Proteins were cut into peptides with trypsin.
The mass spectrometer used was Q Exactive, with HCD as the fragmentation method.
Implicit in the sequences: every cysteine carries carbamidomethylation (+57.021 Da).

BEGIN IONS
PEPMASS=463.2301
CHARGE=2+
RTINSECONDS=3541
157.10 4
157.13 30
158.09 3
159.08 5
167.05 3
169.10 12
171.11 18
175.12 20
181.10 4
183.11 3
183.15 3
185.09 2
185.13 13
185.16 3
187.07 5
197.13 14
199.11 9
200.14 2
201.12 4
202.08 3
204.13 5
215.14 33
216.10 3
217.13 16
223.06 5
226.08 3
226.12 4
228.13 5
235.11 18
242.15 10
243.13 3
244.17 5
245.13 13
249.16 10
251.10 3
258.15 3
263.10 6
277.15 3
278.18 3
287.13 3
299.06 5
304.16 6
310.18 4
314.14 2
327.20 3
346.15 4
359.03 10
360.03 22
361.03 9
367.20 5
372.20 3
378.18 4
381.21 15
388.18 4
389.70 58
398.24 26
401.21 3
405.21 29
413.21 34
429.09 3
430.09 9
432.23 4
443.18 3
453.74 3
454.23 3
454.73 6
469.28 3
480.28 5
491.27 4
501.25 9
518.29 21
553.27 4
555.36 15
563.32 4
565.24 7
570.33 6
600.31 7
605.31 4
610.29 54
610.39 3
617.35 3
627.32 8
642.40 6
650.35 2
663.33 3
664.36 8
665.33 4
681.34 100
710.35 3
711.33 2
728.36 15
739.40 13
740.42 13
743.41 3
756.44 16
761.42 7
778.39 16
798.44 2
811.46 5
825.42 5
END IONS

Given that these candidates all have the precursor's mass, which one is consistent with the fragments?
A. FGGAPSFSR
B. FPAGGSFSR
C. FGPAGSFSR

Select B (FPAGGSFSR). Compare the matched b and y ions: 3 for A, 7 for B and 4 for C.

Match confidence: 0.99
Fragment assignments: 158.09: y1-NH3, 175.12: y1, 202.08: int GGS, 217.13: a2, 226.12: int PAG, 245.13: b2, 389.70: y8²⁺, 454.23: precursor-H2O²⁺, 553.27: y5, 610.29: y6, 663.33: y7-H2O, 681.34: y7, 778.39: y8